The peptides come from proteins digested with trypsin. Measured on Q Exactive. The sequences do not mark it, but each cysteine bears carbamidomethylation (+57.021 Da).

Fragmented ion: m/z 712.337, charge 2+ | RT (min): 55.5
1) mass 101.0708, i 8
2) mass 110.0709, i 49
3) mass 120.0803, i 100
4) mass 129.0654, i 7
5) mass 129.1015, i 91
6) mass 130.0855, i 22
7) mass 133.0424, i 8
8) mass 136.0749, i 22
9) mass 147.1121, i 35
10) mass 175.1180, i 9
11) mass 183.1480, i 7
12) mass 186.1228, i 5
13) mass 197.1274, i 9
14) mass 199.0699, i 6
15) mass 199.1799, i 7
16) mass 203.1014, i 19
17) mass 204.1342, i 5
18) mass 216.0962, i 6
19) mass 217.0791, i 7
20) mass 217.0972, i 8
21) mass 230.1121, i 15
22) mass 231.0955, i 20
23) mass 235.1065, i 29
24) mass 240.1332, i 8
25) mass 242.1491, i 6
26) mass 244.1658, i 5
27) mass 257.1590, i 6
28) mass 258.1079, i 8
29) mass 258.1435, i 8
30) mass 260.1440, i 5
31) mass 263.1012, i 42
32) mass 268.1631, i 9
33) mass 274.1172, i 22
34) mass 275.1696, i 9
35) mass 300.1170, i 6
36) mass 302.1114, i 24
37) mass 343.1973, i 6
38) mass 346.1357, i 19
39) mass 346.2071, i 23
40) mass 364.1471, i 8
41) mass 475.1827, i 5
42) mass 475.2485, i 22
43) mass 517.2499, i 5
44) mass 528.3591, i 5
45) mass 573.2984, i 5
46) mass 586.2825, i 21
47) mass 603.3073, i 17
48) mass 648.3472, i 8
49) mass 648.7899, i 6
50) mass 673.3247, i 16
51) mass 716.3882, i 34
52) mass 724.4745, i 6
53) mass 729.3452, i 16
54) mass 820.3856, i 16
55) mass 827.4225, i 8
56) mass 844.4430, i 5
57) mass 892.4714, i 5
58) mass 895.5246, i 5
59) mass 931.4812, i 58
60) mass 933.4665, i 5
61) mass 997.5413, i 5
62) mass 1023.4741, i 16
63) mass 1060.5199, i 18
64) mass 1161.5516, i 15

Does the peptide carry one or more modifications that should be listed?
None.

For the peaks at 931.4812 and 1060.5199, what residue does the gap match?
Delta = 129.0387; match: glutamate (E) (residue mass 129.0426).

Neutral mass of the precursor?
1422.659 Da, i.e. (m/z − 1.00728) × 2.

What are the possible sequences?
FDTESQLQEAQK
Posterior probability: 99%
Other candidates: none found

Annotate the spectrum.
  101.0708 Imm-Q
  120.0803 Imm-F
  129.1015 y1-H2O+
  130.0855 y1-NH3+
  147.1121 y1+
  199.0699 int. DT-H2O
  203.1014 int. TE-CO
  216.0962 int. SQ
  217.0791 int. DT
  230.1121 int. QE-CO
  231.0955 int. TE
  235.1065 a2+
  242.1491 int. QL
  257.1590 y2-H2O+
  258.1079 int. QE
  258.1435 y2-NH3+
  263.1012 b2+
  275.1696 y2+
  346.1357 b3-H2O+
  346.2071 y3+
  364.1471 b3+
  475.1827 b4-H2O+
  475.2485 y4+
  586.2825 y5-NH3+
  603.3073 y5+
  716.3882 y6+
  827.4225 y7-NH3+
  844.4430 y7+
  931.4812 y8+
  1060.5199 y9+

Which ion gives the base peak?
m/z 120.0803 is Imm-F: the immonium ion of phenylalanine.

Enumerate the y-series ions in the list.
y1, y2, y3, y4, y5, y6, y7, y8 and y9.

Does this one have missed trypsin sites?
No.

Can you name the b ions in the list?
b2 and b3.